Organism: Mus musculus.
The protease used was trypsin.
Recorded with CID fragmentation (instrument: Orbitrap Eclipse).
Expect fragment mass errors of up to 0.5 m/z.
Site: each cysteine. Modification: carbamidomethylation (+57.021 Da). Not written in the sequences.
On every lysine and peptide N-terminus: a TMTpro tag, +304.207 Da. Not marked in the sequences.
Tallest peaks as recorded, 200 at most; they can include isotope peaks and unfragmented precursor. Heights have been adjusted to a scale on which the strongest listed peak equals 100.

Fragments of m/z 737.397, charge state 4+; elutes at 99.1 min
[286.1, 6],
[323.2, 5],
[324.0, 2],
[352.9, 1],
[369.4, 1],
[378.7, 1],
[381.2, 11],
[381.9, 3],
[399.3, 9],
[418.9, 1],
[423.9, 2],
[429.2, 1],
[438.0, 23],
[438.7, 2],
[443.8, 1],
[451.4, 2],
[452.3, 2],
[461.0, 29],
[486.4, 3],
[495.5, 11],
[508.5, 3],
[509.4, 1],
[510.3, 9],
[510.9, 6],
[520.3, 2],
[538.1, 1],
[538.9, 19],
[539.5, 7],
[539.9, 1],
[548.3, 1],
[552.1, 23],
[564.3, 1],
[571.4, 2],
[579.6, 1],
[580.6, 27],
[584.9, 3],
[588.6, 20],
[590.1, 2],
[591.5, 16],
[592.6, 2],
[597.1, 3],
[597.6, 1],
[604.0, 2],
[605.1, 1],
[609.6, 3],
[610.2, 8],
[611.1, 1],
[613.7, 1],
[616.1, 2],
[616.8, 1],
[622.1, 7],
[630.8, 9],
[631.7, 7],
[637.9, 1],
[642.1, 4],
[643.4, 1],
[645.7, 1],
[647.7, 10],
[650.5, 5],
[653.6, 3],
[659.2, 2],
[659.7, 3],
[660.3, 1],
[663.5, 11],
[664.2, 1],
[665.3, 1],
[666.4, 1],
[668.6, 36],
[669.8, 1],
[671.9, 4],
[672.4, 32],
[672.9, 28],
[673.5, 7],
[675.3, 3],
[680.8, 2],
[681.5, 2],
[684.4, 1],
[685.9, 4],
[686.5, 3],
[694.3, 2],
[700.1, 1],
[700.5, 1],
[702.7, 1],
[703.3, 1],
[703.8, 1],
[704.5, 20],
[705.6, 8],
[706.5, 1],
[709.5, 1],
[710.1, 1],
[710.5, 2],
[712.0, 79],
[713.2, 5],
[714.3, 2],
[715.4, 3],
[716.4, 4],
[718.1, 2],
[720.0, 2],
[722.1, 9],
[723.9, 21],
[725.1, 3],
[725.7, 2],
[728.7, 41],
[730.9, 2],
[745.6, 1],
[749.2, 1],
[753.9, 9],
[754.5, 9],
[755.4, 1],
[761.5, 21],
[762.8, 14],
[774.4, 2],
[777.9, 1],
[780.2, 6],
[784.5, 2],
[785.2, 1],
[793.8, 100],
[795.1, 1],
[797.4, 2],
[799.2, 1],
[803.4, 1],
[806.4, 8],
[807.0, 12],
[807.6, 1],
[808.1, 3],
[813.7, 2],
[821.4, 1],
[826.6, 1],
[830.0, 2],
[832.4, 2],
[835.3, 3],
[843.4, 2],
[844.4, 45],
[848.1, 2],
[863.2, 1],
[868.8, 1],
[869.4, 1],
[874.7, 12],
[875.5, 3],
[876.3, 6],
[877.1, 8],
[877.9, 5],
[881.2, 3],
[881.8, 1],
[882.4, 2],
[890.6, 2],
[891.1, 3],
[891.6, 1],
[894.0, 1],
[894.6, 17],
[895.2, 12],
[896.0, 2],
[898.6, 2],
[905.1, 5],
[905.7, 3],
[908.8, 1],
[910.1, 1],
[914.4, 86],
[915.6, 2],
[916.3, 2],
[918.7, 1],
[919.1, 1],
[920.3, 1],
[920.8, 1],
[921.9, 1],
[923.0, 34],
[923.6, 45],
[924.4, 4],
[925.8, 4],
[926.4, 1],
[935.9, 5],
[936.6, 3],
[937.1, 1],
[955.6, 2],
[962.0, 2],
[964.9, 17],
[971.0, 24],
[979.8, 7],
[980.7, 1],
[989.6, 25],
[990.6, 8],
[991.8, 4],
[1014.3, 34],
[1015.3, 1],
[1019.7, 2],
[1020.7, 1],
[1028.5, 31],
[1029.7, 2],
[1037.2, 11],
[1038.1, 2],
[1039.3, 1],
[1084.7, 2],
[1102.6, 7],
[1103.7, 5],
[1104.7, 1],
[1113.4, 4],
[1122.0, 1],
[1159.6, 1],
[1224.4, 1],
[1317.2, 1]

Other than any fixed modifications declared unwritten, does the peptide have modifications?
Negative.

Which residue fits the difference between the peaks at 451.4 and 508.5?
Taking the difference yields 57.1, in agreement with glycine (G), residue mass 57.0.

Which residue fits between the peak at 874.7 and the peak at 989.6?
The observed gap, 114.9, agrees with the residue mass of aspartate (D), 115.0.

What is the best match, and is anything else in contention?
NTAIGIDLGTTYSCVGVFQHGK
Reliability: 0.99
Other candidates: none

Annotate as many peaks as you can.
b_6²⁺ (438.0) | y_1 (451.4) | y_5²⁺ (461.0) | b_7²⁺ (495.5) | y_2 (508.5) | y_2 isotope (509.4) | y_6²⁺ (510.3) | y_7²⁺ (538.9) | b_8²⁺ (552.1) | b_9²⁺ (580.6) | y_8²⁺ (588.6) | b_3 (591.5) | b_3 isotope (592.6) | y_9²⁺ (668.6) | b_11-H2O²⁺ (672.4) | b_4 (704.5) | b_4 isotope (705.6) | y_10²⁺ (712.0) | b_12-H2O²⁺ (753.9) | b_5 (761.5) | b_12²⁺ (762.8) | y_11²⁺ (793.8) | y_12²⁺ (844.4) | b_6 (874.7) | b_6 isotope (875.5) | y_13²⁺ (894.6) | y_14²⁺ (923.0) | b_16²⁺ (964.9) | y_15²⁺ (979.8) | b_7 (989.6) | b_7 isotope (990.6) | b_17²⁺ (1014.3) | y_6 (1019.7) | y_6 isotope (1020.7) | y_16²⁺ (1037.2) | b_8 (1102.6) | b_8 isotope (1103.7)

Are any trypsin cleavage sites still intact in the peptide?
Missed cleavages: none.

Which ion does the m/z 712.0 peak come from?
The ion at m/z 712.0 is y_10²⁺, corresponding to the last 10 residues (SCVGVFQHGK), charge 2+.

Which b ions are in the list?
b3, b4, b5, b6, b7, b8, b9, b12, b16 and b17.

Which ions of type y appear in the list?
y1, y2, y5, y6, y7, y8, y9, y10, y11, y12, y13, y14, y15 and y16.